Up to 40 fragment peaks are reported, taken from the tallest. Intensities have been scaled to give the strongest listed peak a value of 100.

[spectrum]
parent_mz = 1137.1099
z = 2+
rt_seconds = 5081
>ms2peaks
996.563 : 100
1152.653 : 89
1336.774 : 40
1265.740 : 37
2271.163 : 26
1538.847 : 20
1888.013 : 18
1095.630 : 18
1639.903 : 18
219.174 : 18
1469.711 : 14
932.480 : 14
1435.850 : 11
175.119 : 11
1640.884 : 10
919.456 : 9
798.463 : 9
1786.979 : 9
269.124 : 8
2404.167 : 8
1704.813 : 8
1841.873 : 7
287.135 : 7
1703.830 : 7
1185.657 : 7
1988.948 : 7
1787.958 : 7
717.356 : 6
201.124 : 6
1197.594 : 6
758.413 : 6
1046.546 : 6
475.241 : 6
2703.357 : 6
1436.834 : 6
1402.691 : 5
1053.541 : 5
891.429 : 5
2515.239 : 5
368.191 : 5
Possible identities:
#1 GQTVTFTCVAIGVPTPIINWR [99%]
Modifications: none
Formula: C104H165N27O28S
Monoisotopic mass: 2272.2038 Da
Precursor error: +0.6 ppm
Share of listed intensity explained: 69%
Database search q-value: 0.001
Protein match: Basement membrane-specific heparan sulfate proteoglycan core protein (HSPG2, P98160)
Residues: 421-441
Protein's organism: Homo sapiens
Precursor neutral mass: 2272.205 Da
Order not shown by the fragments: G1-T3, P14-T15, P16-I18, N19-W20
Identified fragments: 175.119 [y1], 201.124 [int TV], 269.124 [b3-H2O], 287.135 [b3], 368.191 [b4-H2O], 475.241 [y3], 717.356 [b7-H2O], 798.463 [y6], 996.563 [y8], 1095.630 [y9], 1152.653 [y10], 1265.740 [y11], 1336.774 [y12], 1435.850 [y13], 1538.847 [y14], 1639.903 [y15], 1786.979 [y16], 1888.013 [y17]

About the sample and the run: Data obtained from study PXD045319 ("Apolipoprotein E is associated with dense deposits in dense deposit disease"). The sample was sourced from Homo sapiens. Sample details: material: laser-microdissected glomeruli (FFPE kidney biopsy); clinical group: dense deposit disease. enzyme=trypsin.